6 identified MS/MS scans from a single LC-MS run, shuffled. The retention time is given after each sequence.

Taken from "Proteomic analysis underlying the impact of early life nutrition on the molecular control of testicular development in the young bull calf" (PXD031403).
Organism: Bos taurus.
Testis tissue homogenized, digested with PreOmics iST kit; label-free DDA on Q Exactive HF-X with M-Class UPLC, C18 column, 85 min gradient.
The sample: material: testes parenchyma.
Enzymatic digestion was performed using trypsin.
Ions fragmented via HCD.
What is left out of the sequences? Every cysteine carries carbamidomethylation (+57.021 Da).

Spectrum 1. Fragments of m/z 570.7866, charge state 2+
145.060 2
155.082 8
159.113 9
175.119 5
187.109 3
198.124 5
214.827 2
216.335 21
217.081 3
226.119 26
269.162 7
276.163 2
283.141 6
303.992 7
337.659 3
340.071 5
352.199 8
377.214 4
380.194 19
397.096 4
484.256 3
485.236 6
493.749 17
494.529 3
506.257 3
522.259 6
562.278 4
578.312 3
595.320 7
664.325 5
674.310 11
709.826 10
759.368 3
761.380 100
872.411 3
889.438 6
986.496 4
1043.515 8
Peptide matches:
* PGPQPSAETTR [0.99]
Assignments:
* 175.119 = y1 +R
* 377.214 = y3 +TT
* 506.257 = y4 +E
* 664.325 = y6 +SA
* 761.380 = y7 +P
* 889.438 = y8 +Q
* 986.496 = y9 +P
* 493.749 = y9++
* 1043.515 = y10 +G
* 522.259 = y10++
* 155.082 = b2 +PG
* 380.194 = b4 +PQ
* 872.411 = y8-NH3
* 485.236 = y9-NH3++
* 352.199 = a4
* 562.278 = precursor-NH3++
* 198.124 = int PQ-CO
* 226.119 = int PQ
* 283.141 = int GPQ
Eluted at 18.5 min

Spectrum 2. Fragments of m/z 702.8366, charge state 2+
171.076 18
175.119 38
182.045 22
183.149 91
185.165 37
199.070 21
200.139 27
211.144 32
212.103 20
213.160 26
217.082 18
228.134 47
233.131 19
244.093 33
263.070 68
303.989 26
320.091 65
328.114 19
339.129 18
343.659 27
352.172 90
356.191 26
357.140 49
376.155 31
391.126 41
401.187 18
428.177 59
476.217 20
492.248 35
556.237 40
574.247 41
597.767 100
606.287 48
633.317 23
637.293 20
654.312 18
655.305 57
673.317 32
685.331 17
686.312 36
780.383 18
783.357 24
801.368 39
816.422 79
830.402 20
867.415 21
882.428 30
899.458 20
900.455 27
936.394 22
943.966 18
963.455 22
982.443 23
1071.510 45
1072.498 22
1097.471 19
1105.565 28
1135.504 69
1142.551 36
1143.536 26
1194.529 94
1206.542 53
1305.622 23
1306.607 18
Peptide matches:
* PLPDDSFGATEQK [0.99]
Assignments:
* 633.317 = y6
* 780.383 = y7 +F
* 867.415 = y8 +S
* 982.443 = y9 +D
* 1097.471 = y10 +D
* 1194.529 = y11 +P
* 597.767 = y11++
* 654.312 = y12++ +L
* 211.144 = b2 +PL
* 183.149 = a2
Eluted at 44.9 min

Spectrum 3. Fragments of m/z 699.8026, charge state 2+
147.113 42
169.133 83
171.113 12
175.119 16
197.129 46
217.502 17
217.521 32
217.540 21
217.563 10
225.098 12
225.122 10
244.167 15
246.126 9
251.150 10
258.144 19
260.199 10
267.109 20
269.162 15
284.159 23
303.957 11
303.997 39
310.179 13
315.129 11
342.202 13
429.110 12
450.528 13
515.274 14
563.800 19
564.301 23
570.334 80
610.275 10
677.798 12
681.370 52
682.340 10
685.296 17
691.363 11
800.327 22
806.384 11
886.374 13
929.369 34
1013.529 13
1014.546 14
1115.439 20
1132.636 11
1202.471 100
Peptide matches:
* PVSWEDQCSYK [0.99]
Assignments:
* 147.113 = y1 +K
* 310.179 = y2 +Y
* 685.296 = y5 +QCS
* 800.327 = y6 +D
* 929.369 = y7 +E
* 1115.439 = y8 +W
* 1202.471 = y9 +S
* 197.129 = b2 +PV
* 284.159 = b3 +S
* 169.133 = a2
Eluted at 41.9 min

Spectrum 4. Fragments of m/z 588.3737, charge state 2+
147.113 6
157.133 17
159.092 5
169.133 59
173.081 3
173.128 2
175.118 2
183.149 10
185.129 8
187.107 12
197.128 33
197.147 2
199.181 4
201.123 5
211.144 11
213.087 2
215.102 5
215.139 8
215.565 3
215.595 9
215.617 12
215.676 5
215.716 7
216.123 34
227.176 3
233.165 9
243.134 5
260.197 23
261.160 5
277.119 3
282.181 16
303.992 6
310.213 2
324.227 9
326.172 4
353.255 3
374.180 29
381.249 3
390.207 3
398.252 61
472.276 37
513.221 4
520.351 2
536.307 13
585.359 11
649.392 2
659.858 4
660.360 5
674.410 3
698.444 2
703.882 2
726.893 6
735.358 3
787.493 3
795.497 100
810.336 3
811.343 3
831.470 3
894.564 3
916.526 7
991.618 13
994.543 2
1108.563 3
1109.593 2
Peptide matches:
* ALPVPIIPDLK [0.99]
Assignments:
* 147.113 = y1 +K
* 260.197 = y2 +L
* 472.276 = y4 +PD
* 585.359 = y5 +I
* 698.444 = y6 +I
* 795.497 = y7 +P
* 398.252 = y7++
* 894.564 = y8 +V
* 991.618 = y9 +P
* 185.129 = b2 +AL
* 282.181 = b3 +P
* 381.249 = b4 +V
* 157.133 = a2
* 353.255 = a4
* 169.133 = int PV-CO
* 183.149 = int LP-CO
* 197.128 = int PV
* 199.181 = int II-CO
* 211.144 = int LP
* 213.087 = int PD
* 227.176 = int II
* 310.213 = int LPV
* 324.227 = int PII
* 326.172 = int IPD
* 520.351 = int PVPII
* 536.307 = int PIIPD
* 649.392 = int PIIPDL
Eluted at 97.2 min

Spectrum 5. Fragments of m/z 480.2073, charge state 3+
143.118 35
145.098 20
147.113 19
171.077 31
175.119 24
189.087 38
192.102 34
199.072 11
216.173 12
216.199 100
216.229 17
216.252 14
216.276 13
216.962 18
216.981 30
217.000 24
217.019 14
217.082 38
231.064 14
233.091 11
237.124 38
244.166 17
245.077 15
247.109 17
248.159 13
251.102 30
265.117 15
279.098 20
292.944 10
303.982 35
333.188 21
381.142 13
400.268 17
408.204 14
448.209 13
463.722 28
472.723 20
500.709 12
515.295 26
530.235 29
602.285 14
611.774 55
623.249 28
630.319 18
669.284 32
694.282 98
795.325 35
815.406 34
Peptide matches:
* TDYDEGQDDRPK [0.99]
Assignments:
* 147.113 = y1 +K
* 244.166 = y2 +P
* 400.268 = y3 +R
* 515.295 = y4 +D
* 630.319 = y5 +D
* 815.406 = y7 +GQ
* 408.204 = y7++
* 472.723 = y8++ +E
* 530.235 = y9++ +D
* 611.774 = y10++ +Y
* 669.284 = y11++ +D
* 217.082 = b2 +TD
* 463.722 = y8-H2O++
* 199.072 = b2-H2O
* 189.087 = a2
Eluted at 17.6 min

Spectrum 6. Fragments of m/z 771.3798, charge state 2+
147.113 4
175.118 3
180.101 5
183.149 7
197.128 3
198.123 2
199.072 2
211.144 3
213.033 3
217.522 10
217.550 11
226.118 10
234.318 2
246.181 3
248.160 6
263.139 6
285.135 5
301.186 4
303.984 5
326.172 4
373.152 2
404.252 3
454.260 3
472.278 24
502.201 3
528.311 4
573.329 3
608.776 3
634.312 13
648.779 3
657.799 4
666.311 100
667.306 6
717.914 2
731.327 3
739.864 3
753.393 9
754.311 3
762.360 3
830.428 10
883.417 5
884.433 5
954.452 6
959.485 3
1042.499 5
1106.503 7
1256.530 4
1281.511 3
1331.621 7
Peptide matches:
* PLPQM(+15.99)EPEAEGVTK [0.99]
Assignments:
* 147.113 = y1 +K
* 248.160 = y2 +T
* 404.252 = y4 +GV
* 830.428 = y8
* 959.485 = y9 +E
* 1106.503 = y10 +M(+15.99)
* 1331.621 = y12 +PQ
* 666.311 = y12++
* 211.144 = b2 +PL
* 608.776 = y11-H2O++
* 634.312 = y12-CH4SO++
* 657.799 = y12-NH3++
* 183.149 = a2
* 198.123 = int PQ-CO
* 226.118 = int PQ
* 373.152 = int PQM(+15.99)
* 502.201 = int PQM(+15.99)E
Eluted at 35.6 min